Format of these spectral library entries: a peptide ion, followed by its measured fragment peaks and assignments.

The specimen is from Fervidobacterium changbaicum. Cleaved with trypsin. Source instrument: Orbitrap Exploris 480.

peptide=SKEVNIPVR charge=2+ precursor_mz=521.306
129.066 = 4
129.102 = 75
130.087 = 5
136.076 = 5
147.113 = 8
173.128 = 7
175.119 = 11 = y1
183.149 = 7
198.123 = 4 = b2-H2O
199.180 = 70
200.103 = 3
201.124 = 3
204.134 = 12
211.143 = 3
216.134 = 13 = b2
226.544 = 9
227.175 = 10
230.113 = 17
276.101 = 4
278.101 = 4
283.637 = 3
286.140 = 5
299.061 = 3
301.058 = 3
327.165 = 4 = b3-H2O
345.176 = 8 = b3
354.212 = 6 = y3-NH3
363.758 = 4
371.240 = 14 = y3
375.153 = 5
398.226 = 6
398.721 = 8
407.232 = 78
464.279 = 3
484.325 = 5 = y4
488.257 = 4
488.755 = 6
517.345 = 4
584.273 = 3
598.366 = 15 = y5
602.282 = 5
603.317 = 5
610.331 = 11
618.392 = 8
667.350 = 8
685.362 = 16
697.435 = 24 = y6
703.335 = 3
716.406 = 8
719.443 = 13
725.505 = 6
726.507 = 12
731.332 = 20
796.434 = 8
808.477 = 4
809.464 = 3
813.457 = 100
826.477 = 50 = y7
832.523 = 4
838.372 = 5
839.371 = 14
844.424 = 3
925.403 = 7
926.405 = 32
Confidence: high, 99%

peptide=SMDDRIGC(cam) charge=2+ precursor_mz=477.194
120.080 = 5
129.102 = 9
130.086 = 4
131.081 = 3
133.043 = 3 = immonium C(cam)
136.075 = 12
141.066 = 2
143.081 = 80
147.113 = 3
157.133 = 4
159.112 = 4
165.947 = 10
175.119 = 9
178.053 = 5
179.048 = 12 = y1
185.129 = 6
187.108 = 7
189.948 = 3
191.085 = 46 = a2
191.962 = 3
207.958 = 2
208.954 = 3
210.026 = 2
219.078 = 7 = b2
219.132 = 2
226.546 = 23
226.575 = 2
231.938 = 6
233.130 = 2
234.144 = 2
235.144 = 2
236.070 = 8 = y2
240.134 = 2
249.949 = 20
252.109 = 6
258.144 = 11
265.944 = 19
266.943 = 12
267.960 = 100
268.959 = 84
272.165 = 2
276.102 = 5
298.915 = 5
299.931 = 5
370.139 = 5
387.164 = 3 = internal-DDR
456.292 = 3
458.254 = 3
459.954 = 6
460.951 = 7
505.257 = 9 = y4
557.299 = 2
605.233 = 6 = b5
620.280 = 24 = y5
704.411 = 6
717.306 = 2
718.293 = 3
735.307 = 84 = y6
736.459 = 3
775.335 = 2 = b7
818.462 = 10
829.422 = 3
866.348 = 4 = y7
867.366 = 2
Confidence: high, 99%

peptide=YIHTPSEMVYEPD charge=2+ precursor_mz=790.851
120.081 = 4
129.102 = 4
133.043 = 5
134.045 = 9 = y1
136.076 = 26 = immonium Y
144.394 = 2
171.114 = 2
175.119 = 7
179.050 = 2
181.098 = 4
183.149 = 5
188.139 = 2
209.092 = 6
211.144 = 4
226.551 = 25
229.155 = 6
231.097 = 100 = y2
239.115 = 5 = internal-HT
267.108 = 3
272.071 = 3
273.360 = 2
293.114 = 5 = internal-YE
342.129 = 3 = y3-H2O
380.192 = 3
414.212 = 11 = b3
445.171 = 4 = internal-PSEM
470.240 = 3
480.215 = 2 = b8++
497.241 = 2 = b4-H2O
514.242 = 3
515.258 = 13 = b4
531.268 = 12
544.244 = 3 = internal-PSEMV
675.328 = 2
682.630 = 3
683.316 = 2
699.334 = 2 = b6
774.351 = 4
810.377 = 3 = b7-H2O
828.383 = 7 = b7
836.355 = 2
941.435 = 4
945.426 = 3
959.427 = 12 = b8
1030.500 = 4 = a9
1040.480 = 4 = b9-H2O
1058.498 = 15 = b9
1074.464 = 3
1149.509 = 3
1163.002 = 3
1193.582 = 3
1222.573 = 3
1350.599 = 8 = b11
Confidence: high, 99%

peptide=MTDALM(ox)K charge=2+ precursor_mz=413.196
120.081 = 58
126.054 = 14
129.102 = 89 = y1-H2O
130.086 = 36 = y1-NH3
136.075 = 100
143.118 = 47
147.113 = 45 = y1
154.049 = 17
159.091 = 9
160.079 = 55
171.076 = 16
171.113 = 14
173.129 = 21
175.120 = 34
183.113 = 11
183.149 = 10
189.087 = 32
201.124 = 13
205.100 = 24 = a2
207.113 = 12
215.139 = 14
217.083 = 19
223.107 = 9
226.537 = 39
226.569 = 40
228.134 = 14
230.150 = 15 = y2-CH4SO
232.140 = 13
233.097 = 10 = b2
234.146 = 10
249.160 = 21
250.645 = 12
276.138 = 9 = y2-H2O
278.154 = 16
288.121 = 14
290.146 = 19
294.148 = 26 = y2
300.156 = 10
301.144 = 14
306.167 = 21
361.187 = 10
362.184 = 12
371.193 = 9
380.188 = 9
380.690 = 11
406.739 = 14
407.237 = 20 = y3
453.212 = 17
462.272 = 15
474.266 = 14
478.267 = 13 = y4
500.282 = 23
529.296 = 20 = y5-CH4SO
552.278 = 11
577.300 = 22
593.294 = 32 = y5
599.353 = 13
611.332 = 10
612.329 = 13
630.349 = 27 = y6-CH4SO
653.322 = 19
694.345 = 27 = y6
741.369 = 10
742.376 = 22
Confidence: high, 99%